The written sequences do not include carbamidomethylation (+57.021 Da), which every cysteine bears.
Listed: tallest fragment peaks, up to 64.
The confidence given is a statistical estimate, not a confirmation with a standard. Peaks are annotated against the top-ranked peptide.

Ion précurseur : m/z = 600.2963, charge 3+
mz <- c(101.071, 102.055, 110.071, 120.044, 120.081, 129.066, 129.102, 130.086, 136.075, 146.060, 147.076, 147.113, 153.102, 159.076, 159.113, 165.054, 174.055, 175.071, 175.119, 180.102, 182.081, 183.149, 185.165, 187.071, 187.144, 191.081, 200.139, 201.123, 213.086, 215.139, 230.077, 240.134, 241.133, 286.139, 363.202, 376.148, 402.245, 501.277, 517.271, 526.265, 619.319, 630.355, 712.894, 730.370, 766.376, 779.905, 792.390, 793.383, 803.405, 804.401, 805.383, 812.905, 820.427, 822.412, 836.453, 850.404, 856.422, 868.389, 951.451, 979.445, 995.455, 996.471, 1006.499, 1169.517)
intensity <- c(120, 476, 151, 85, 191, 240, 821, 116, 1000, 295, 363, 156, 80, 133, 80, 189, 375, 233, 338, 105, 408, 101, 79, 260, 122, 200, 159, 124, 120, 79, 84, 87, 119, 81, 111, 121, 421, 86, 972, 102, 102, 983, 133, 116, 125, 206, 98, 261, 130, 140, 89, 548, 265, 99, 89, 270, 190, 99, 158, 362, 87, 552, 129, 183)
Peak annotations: 175.12 is y1; 402.25 is y3; 517.27 is y4; 630.36 is y5; 820.43 is y6; 1006.50 is y8; 812.91 is y13 2+; 856.42 is y14 2+; 175.07 is b2; 501.28 is b5; 793.38 is b7; 850.40 is b8; 979.45 is b9; 1169.52 is b10; 803.41 is y6-NH3; 147.08 is a2; 822.41 is a8; 951.45 is a9; 159.08 is internal EG-CO; 187.07 is internal EG; 230.08 is internal DN; 102.06 is imm. E; 136.08 is imm. Y
Potential peptides:
#1 SSGLRYEGEW[Trp->Kynurenin]LDNLR (probable)
Mass error: +1.4 ppm; Intensity explained: 54%; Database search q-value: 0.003; Organism: Homo sapiens; Observed mass: 1797.867 Da; Order taken from the database: G3-R5, Y6-E7, N13-L14

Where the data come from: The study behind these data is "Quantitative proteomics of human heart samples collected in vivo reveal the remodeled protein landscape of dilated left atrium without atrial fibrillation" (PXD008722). Organism: Homo sapiens. Sample conditions: material: right atrium biopsy; clinical group: mitral valve regurgitation; fraction: 4. The peptides result from digestion with trypsin. The spectra come from Q Exactive, and fragmentation was by HCD.